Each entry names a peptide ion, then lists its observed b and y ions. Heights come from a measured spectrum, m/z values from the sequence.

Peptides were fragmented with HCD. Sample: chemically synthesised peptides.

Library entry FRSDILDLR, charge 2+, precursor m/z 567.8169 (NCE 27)
175.119 5 y1
288.203 100 y2
304.177 2 b2
506.236 6 b4
619.320 1 b5
629.398 5 y5
732.404 2 b6
831.457 4 y7
847.431 97 b7
960.515 2 b8

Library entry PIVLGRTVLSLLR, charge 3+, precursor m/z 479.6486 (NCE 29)
175.119 2 y1
211.144 15 b2
310.213 4 b3
418.771 1 b8^2
480.318 6 b5
488.319 2 y4
507.825 9 y9^2
564.367 24 y10^2
601.403 2 y5
613.901 100 y11^2
670.443 26 y12^2

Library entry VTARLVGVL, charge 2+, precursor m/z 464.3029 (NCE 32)
132.102 38 y1
201.123 5 b2
231.170 4 y2
428.262 7 b4
541.346 7 b5
640.414 13 b6
656.445 2 y6
697.436 100 b7
727.482 25 y7
796.504 45 b8
828.530 29 y8

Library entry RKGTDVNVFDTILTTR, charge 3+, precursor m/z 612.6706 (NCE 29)
175.119 3 y1
276.167 4 y2
279.653 2 b5^2
329.188 5 b6^2
377.214 24 y3
386.209 28 b7^2
435.743 42 b8^2
443.272 1 b4
483.766 3 y8^2
490.298 64 y4
509.277 10 b9^2
558.299 16 b5
566.791 25 b10^2
603.382 27 y5
617.315 16 b11^2
657.368 14 b6
673.857 6 b12^2
704.430 44 y6
730.399 2 b13^2
771.411 37 b7
819.457 94 y7
870.479 28 b8
966.525 100 y8
1017.548 4 b9
1065.594 12 y9
1132.575 4 b10
1179.637 4 y10
1233.622 2 b11